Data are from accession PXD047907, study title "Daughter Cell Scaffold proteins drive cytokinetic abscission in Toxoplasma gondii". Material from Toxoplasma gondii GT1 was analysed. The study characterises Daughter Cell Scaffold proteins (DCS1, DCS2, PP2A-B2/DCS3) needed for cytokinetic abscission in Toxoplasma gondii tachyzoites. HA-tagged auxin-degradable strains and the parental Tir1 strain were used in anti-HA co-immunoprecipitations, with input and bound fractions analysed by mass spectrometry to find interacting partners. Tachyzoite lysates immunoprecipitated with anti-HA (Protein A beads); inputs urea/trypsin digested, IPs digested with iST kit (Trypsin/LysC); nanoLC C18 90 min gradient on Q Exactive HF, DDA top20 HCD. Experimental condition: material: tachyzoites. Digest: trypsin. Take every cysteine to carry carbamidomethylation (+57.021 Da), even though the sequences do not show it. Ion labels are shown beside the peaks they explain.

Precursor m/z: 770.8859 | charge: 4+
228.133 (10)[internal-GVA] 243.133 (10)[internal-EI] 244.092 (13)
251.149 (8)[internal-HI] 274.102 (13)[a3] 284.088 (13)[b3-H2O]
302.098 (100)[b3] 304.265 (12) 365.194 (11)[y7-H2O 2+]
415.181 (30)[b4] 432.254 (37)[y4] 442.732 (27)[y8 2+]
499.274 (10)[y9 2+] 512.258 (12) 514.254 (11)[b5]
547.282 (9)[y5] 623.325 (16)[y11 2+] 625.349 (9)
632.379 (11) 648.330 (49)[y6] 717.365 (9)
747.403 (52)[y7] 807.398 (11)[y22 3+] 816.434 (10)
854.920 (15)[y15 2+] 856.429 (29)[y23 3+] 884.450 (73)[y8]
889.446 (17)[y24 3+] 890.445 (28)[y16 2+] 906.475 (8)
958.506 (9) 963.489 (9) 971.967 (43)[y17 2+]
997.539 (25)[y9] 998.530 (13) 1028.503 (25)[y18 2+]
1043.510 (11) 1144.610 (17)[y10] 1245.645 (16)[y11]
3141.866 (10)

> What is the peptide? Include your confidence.
DGEIVFGVAHIYASFNDTFIHVTDLSGR
Conf.: near certain, 99%

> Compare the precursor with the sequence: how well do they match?
Referenced to the computed m/z of 770.8833, the error is +3.4 ppm.